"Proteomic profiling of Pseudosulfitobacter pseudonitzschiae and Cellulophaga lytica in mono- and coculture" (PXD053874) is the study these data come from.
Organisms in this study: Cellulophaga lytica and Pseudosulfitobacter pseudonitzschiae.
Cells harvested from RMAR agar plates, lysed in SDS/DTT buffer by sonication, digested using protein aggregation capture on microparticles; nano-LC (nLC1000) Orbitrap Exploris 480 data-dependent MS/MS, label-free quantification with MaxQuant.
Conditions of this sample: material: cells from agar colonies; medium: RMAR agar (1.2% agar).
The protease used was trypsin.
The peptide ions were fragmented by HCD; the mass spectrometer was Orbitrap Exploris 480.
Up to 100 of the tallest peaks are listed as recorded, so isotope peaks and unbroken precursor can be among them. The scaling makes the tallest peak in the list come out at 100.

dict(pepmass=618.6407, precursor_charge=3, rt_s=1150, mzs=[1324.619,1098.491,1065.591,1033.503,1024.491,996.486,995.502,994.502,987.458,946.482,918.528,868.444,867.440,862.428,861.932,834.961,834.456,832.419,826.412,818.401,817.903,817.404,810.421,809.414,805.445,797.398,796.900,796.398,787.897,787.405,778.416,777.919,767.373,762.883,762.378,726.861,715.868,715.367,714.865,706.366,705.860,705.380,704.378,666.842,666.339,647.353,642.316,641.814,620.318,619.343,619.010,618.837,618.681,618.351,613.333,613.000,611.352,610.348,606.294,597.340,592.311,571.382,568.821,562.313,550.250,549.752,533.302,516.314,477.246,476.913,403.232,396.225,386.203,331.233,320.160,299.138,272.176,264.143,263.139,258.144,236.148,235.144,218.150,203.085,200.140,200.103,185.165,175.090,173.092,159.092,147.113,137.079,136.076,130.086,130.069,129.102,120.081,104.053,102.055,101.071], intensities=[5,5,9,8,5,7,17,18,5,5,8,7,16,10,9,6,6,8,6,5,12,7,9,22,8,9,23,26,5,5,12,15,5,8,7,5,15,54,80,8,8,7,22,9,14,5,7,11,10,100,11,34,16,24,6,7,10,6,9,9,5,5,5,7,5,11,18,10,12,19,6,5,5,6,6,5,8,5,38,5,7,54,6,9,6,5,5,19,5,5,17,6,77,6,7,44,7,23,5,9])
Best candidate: VYYPGLQSHPDHELAK (0.90)
Modifications: none
Formula: C85H124N22O25
Monoisotopic mass: 1852.9108 Da
Error: -5.7 ppm
Backbone bonds with an ion: 10 of 15
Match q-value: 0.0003
Source protein: Cys/Met metabolism pyridoxal-phosphate-dependent protein (Celly_3145, F0RE07)
Protein positions: 275-290
Species: Cellulophaga lytica
Order taken from the database: V1-Y2, G5-Q7, P10-D11, H12-E13
Matched peaks:
147.113 y1
218.150 y2
331.233 y3
597.340 y5
809.414 y7
946.482 y8
1033.503 y9
666.339 y12++
714.865 y13++
476.913 y13+++
796.398 y14++
263.139 b2
129.102 y1-H2O
130.086 y1-NH3
200.140 y2-H2O
705.860 y13-H2O++
235.144 a2
386.203 int GLQS
396.225 int PGLQ
620.318 int PGLQSH
101.071 imm(Q)
102.055 imm(E)
136.076 imm(Y)
137.079 imm(Y) M+1
236.148 a2 M+1
264.143 b2 M+1
477.246 y13+++ M+1
666.842 y12++ M+1
706.366 y13-H2O++ M+1
715.367 y13++ M+1
715.868 y13++ M+2
796.900 y14++ M+1
797.398 y14++ M+2
810.421 y7 M+1
Further peaks fit a co-eluting peptide: MAQAKAQEEYGMLQQK (3+, m/z 618.63): b2 203.085, y3 403.232, y4 516.314, y5 647.353, y6 704.378, y7 867.440, b9 987.458, y8 996.486, y11 1324.619